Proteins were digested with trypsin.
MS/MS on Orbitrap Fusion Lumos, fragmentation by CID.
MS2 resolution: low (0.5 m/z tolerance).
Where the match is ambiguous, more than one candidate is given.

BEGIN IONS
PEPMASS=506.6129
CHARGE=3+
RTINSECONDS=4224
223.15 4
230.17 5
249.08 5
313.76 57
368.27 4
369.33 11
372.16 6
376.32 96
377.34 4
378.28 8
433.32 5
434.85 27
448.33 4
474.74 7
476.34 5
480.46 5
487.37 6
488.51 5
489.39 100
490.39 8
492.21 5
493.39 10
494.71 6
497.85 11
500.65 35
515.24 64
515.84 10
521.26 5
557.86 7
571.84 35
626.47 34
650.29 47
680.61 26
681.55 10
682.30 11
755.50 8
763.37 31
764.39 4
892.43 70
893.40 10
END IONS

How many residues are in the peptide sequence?
It has 8 residues.

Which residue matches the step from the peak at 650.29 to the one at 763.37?
The match is leucine or isoleucine (L/I): gap 113.08, residue mass 113.08.

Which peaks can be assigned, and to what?
y1 +K(+229.16) 376.32
y2 +L 489.39
y3 +H 626.47
y3(2+) 313.76
y4 +E 755.50
y4(2+) 378.28
y5(2+) +I 434.85
b2 +(+229.16)-MC(+57.02) 521.26
b3 +E 650.29
b4 +I 763.37
b5 +E 892.43
b6(2+) +H 515.24
b7(2+) +L 571.84
y4-18(2+) 369.33
a2 493.39
precursor-18(3+) 500.65
y1 M+1 377.34
y2 M+1 490.39
b4 M+1 764.39
b5 M+1 893.40

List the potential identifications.
(+229.16)-MC(+57.02)EIEHLK(+229.16) [0.99]